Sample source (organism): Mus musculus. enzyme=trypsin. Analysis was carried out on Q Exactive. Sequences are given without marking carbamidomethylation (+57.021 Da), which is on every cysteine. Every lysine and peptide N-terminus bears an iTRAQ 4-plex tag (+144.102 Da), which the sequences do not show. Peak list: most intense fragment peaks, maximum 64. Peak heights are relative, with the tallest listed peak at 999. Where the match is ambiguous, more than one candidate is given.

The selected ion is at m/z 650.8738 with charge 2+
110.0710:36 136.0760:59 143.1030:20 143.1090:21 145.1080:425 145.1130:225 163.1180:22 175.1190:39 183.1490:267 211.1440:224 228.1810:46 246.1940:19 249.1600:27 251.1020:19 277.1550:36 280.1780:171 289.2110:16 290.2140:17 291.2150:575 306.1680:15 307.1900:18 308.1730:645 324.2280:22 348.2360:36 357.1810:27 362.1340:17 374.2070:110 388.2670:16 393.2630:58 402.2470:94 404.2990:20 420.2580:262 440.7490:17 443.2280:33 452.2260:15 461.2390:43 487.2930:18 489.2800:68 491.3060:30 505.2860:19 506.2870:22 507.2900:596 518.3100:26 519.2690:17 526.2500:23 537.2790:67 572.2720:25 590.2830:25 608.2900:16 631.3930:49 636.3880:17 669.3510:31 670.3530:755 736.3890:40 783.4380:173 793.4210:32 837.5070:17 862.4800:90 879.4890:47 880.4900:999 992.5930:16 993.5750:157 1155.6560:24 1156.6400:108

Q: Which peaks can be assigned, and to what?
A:
m/z 291.2150: y1+
m/z 420.2580: y2+
m/z 507.2900: y3+
m/z 670.3530: y4+
m/z 783.4380: y5+
m/z 880.4900: y6+
m/z 440.7490: y6++
m/z 993.5750: y7+
m/z 308.1730: b1+
m/z 518.3100: b3+
m/z 631.3930: b4+
m/z 402.2470: y2-H2O+
m/z 489.2800: y3-H2O+
m/z 862.4800: y6-H2O+
m/z 280.1780: a1+
m/z 393.2630: a2+
m/z 183.1490: internal LP-CO
m/z 211.1440: internal LP
m/z 249.1600: internal IY-CO
m/z 251.1020: internal YS
m/z 277.1550: internal IY
m/z 324.2280: internal LPI
m/z 374.2070: internal PIY
m/z 461.2390: internal PIYS
m/z 487.2930: internal LPIY
m/z 590.2830: internal PIYSE
m/z 136.0760: Y immonium
m/z 145.1080: whole tag

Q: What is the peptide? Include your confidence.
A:
#1 YLPIYSEK [very high, 99%]

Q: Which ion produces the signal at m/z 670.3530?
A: m/z 670.3530 represents y4+, namely the last 4 residues (YSEK), charge 1+.